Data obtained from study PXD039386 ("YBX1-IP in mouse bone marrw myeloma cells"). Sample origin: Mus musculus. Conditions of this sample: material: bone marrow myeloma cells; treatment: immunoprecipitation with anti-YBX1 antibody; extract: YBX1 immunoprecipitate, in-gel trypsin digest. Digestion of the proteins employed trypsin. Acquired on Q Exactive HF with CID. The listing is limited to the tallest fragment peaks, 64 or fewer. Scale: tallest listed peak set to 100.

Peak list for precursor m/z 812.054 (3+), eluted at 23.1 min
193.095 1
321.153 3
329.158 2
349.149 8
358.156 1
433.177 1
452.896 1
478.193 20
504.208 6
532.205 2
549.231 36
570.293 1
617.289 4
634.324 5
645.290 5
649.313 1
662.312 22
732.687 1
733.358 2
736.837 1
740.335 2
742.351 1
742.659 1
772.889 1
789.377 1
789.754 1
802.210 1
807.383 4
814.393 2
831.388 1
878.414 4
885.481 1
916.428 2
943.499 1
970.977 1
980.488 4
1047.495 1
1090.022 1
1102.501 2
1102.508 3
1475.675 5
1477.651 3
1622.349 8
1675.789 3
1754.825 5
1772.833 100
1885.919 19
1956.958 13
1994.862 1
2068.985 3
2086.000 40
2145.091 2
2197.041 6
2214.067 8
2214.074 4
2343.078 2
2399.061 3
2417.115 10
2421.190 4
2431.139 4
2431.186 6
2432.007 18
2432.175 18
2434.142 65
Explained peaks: [(1772.833, "y18"), (2434.142, "precursor"), (2086.000, "y21"), (549.231, "b4"), (662.312, "b5"), (478.193, "b3"), (1885.919, "y19"), (1956.958, "y20"), (349.149, "b2"), (2214.067, "y22"), (2197.041, "y22-NH3"), (1754.825, "y18-H2O"), (645.290, "b5-NH3"), (1475.675, "y15"), (878.414, "y18-NH3(2+)"), (1102.508, "y11"), (1675.789, "y17"), (321.153, "a2"), (2068.985, "y21-NH3"), (740.335, "y7"), (532.205, "b4-NH3"), (193.095, "a1")]
Best candidate: (cam)-YQEALPTVANSTGPHAASC(cam)FGAK, 0.35
Measured neutral mass: 2433.140 Da